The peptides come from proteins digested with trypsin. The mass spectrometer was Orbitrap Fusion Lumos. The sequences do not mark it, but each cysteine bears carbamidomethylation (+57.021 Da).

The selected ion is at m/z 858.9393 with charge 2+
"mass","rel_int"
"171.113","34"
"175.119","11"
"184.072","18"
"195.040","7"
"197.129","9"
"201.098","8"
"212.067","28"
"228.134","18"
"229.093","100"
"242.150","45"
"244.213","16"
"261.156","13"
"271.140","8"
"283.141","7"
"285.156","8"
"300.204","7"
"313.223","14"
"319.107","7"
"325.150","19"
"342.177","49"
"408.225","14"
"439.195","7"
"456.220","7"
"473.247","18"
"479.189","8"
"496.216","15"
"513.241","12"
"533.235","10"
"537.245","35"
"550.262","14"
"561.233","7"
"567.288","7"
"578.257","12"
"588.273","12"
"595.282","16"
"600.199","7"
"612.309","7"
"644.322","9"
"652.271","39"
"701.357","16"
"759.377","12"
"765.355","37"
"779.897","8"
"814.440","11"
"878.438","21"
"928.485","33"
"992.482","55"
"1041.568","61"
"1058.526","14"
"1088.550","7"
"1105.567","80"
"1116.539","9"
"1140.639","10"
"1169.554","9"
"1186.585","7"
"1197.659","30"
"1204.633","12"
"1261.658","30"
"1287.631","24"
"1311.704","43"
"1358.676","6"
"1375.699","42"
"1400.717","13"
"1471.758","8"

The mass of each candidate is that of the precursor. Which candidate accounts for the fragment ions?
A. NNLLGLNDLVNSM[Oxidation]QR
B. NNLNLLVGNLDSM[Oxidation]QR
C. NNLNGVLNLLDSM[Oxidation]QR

The answer is C. b and y ions that find a matching peak: 5 for A, 9 for B and 15 for C.

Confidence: 0.99
Interpreted peaks: 229.093 [b2], 1105.567 [y9], 1041.568 [y9-CH4SO], 992.482 [y8], 342.177 [b3], 1311.704 [y12-CH4SO], 1375.699 [y12], 652.271 [y5], 765.355 [y6], 537.245 [y4], 928.485 [y8-CH4SO], 1261.658 [y11], 1197.659 [y11-CH4SO], 212.067 [b2-NH3], 878.438 [y7], 325.150 [b3-NH3], 473.247 [y4-CH4SO], 228.134 [int(NL)], 701.357 [y6-CH4SO], 595.282 [b6-NH3], 496.216 [b5-NH3], 1204.633 [y10], 588.273 [y5-CH4SO], 513.241 [b5], 175.119 [y1], 814.440 [y7-CH4SO], 1140.639 [y10-CH4SO], 1471.758 [y13-NH3], 201.098 [a2], 285.156 [int(LNG)], 271.140 [int(NGV)], 456.220 [b4], 1088.550 [y9-NH3], 612.309 [b6], 439.195 [b4-NH3], 1358.676 [y12-NH3]